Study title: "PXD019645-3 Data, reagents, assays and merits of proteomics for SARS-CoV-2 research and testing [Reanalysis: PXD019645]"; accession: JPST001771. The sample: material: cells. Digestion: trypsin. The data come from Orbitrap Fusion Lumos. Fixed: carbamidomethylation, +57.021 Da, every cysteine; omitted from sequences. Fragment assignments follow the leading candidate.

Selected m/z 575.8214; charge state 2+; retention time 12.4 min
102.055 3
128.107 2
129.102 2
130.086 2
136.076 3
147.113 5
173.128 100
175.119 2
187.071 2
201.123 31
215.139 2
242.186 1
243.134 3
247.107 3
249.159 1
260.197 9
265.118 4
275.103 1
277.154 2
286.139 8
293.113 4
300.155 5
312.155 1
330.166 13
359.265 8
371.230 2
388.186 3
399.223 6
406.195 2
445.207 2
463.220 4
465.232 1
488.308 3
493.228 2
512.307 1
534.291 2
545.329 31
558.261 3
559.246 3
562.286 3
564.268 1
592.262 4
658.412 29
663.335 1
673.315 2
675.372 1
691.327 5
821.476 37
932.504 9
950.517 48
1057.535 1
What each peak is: 102.055 (imm E), 129.102 (y1-H2O), 130.086 (y1-NH3), 136.076 (imm Y), 147.113 (y1), 173.128 (a2), 187.071 (internal GE), 201.123 (b2), 215.139 (internal LE-CO), 242.186 (y2-H2O), 243.134 (internal LE), 249.159 (internal YL-CO), 260.197 (y2), 265.118 (internal EY-CO), 275.103 (internal EY-H2O), 277.154 (internal YL), 286.139 (internal GEV), 293.113 (internal EY), 300.155 (internal LGE), 312.155 (b3-H2O), 330.166 (b3), 359.265 (y3), 388.186 (internal LEY-H2O), 399.223 (internal LGEV), 406.195 (internal LEY), 463.220 (internal EYLG), 465.232 (a4), 488.308 (y4), 493.228 (b4), 545.329 (y5), 658.412 (y6), 663.335 (b6), 821.476 (y7), 932.504 (y8-H2O), 950.517 (y8)
Match: SLEYLGEVLK (0.99)
Formula: C53H87N11O17; Error: +0.1 ppm; Share of listed intensity explained: 91%; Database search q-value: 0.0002; Residues the ladder does not order: S1-L2